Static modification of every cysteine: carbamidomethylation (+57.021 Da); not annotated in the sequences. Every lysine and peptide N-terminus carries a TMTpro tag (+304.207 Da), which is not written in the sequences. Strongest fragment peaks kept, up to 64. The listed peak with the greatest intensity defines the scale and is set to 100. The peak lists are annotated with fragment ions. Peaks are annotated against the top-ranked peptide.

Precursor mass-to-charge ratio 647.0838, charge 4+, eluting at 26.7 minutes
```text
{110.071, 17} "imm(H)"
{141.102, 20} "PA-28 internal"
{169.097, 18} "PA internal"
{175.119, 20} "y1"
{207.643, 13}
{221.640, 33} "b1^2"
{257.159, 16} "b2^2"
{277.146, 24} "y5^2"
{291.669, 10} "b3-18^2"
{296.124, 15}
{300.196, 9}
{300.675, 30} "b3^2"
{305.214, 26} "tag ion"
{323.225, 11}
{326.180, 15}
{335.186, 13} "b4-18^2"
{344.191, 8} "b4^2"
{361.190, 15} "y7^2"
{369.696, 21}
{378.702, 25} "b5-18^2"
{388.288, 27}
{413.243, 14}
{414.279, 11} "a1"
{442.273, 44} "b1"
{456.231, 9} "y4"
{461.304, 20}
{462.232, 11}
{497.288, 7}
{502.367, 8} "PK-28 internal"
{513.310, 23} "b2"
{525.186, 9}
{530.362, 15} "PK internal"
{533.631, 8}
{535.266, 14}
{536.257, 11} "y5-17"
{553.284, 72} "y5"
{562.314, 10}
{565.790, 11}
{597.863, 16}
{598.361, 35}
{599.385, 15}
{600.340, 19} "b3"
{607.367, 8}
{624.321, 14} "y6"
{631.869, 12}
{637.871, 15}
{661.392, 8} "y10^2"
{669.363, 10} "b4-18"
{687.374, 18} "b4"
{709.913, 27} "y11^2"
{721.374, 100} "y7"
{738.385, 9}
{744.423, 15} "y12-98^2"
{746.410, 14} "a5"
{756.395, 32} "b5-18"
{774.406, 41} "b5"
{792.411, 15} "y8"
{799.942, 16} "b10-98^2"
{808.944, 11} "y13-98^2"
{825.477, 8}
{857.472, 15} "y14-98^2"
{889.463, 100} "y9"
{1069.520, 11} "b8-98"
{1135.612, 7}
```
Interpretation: HASSSPES[+79.9663]PKPAPAPGSHR
Posterior probability: 0.99
Modifications: phosphorylation on S8
Mass error: +0.6 ppm
Cleavages seen: 14 of 18
Measured neutral mass: 2584.306 Da

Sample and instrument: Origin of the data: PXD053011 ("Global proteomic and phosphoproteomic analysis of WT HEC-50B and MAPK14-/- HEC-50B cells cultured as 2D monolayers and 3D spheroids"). Taxonomy: Homo sapiens. Conditions of this sample: strain: HEC-50B; material: cells; time: 12 days culture; extract: phosphopeptides (Fe-NTA enrichment); mixed conditions: wild type and MAPK14 knockout, 2D monolayer and 3D spheroid; fraction: 3. Peptides were produced with trypsin as the protease. Data were collected with HCD fragmentation on Orbitrap Exploris 480.